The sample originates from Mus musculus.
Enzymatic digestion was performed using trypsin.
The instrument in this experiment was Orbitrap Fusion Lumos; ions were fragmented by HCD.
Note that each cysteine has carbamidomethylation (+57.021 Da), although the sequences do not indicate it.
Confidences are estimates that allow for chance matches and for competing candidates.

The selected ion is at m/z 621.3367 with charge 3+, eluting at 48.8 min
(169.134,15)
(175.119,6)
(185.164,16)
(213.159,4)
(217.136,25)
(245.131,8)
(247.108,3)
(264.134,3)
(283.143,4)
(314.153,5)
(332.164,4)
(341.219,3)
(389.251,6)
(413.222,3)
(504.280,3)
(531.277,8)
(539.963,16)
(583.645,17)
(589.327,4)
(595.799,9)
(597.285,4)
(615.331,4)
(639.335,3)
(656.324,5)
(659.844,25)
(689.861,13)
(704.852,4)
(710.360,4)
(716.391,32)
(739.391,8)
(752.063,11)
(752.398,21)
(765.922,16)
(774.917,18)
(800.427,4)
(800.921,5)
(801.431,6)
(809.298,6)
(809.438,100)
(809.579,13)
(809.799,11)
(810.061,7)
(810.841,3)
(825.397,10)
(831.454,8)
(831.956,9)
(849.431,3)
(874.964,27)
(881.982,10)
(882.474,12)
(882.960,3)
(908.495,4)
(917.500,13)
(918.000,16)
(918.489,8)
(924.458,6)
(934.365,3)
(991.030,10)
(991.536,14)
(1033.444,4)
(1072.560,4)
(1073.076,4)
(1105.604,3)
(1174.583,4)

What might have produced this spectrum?
IMSVIKEWGTGRDTLR - confident, 99%

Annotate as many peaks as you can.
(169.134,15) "unassigned"
(175.119,6) "y1"
(185.164,16) "internal-VI-28"
(213.159,4) "internal-VI"
(217.136,25) "a2"
(245.131,8) "b2"
(247.108,3) "unassigned"
(264.134,3) "unassigned"
(283.143,4) "unassigned"
(314.153,5) "b3-18"
(332.164,4) "b3"
(341.219,3) "unassigned"
(389.251,6) "y3"
(413.222,3) "b4-18"
(504.280,3) "y4"
(531.277,8) "y9^2"
(539.963,16) "y14^3"
(583.645,17) "y15^3"
(589.327,4) "unassigned"
(595.799,9) "y10^2"
(597.285,4) "unassigned"
(615.331,4) "prec-18^3"
(639.335,3) "unassigned"
(656.324,5) "unassigned"
(659.844,25) "y11^2"
(689.861,13) "unassigned"
(704.852,4) "unassigned"
(710.360,4) "unassigned"
(716.391,32) "y12^2"
(739.391,8) "unassigned"
(752.063,11) "unassigned"
(752.398,21) "unassigned"
(765.922,16) "y13^2"
(774.917,18) "unassigned"
(800.427,4) "unassigned"
(800.921,5) "y14-17^2"
(801.431,6) "unassigned"
(809.298,6) "unassigned"
(809.438,100) "y14^2"
(809.579,13) "unassigned"
(809.799,11) "unassigned"
(810.061,7) "unassigned"
(810.841,3) "unassigned"
(825.397,10) "unassigned"
(831.454,8) "unassigned"
(831.956,9) "unassigned"
(849.431,3) "unassigned"
(874.964,27) "y15^2"
(881.982,10) "unassigned"
(882.474,12) "unassigned"
(882.960,3) "unassigned"
(908.495,4) "unassigned"
(917.500,13) "unassigned"
(918.000,16) "unassigned"
(918.489,8) "unassigned"
(924.458,6) "unassigned"
(934.365,3) "unassigned"
(991.030,10) "unassigned"
(991.536,14) "unassigned"
(1033.444,4) "unassigned"
(1072.560,4) "unassigned"
(1073.076,4) "unassigned"
(1105.604,3) "unassigned"
(1174.583,4) "unassigned"
Likely interfering peptide: NTFHKDVVVDLVCYR (3+), giving 597.285 = y4 | 710.360 = y5 | 825.397 = y6 | 924.458 = y7